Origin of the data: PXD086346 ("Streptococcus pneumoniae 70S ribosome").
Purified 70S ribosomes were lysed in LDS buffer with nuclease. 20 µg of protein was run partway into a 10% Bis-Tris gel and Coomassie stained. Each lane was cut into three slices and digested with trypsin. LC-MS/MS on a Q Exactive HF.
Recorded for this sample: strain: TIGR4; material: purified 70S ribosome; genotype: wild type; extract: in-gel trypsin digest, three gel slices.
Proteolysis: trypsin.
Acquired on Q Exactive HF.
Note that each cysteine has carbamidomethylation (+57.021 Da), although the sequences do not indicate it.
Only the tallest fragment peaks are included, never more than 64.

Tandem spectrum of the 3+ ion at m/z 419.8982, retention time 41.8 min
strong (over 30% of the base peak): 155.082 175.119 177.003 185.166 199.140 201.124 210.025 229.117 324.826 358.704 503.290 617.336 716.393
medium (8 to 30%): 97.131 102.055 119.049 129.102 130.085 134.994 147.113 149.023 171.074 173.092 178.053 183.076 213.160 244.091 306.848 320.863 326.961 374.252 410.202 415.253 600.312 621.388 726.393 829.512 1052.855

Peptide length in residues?
The peptide has 11 residues.

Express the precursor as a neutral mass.
1256.673 Da; that is (m/z − 1.00728) times 3.

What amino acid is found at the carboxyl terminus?
Arginine, symbol R.

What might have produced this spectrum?
EADLLVNEAKR
Confidence: 99%

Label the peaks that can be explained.
a1 (102.055), a2 (173.092), y1 (175.119), b2-H2O (183.076), y6^2 (358.704), y3 (374.252), y7^2 (415.253), y4 (503.290), y5-NH3 (600.312), y5 (617.336), y6 (716.393)

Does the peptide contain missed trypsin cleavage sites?
Yes, 1: after K10.

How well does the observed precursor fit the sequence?
The calculated value is m/z 419.8981, and the resulting error is +0.2 ppm.

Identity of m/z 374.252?
mz=374.252; ion=y3; description=the last 3 residues (AKR), charge 1+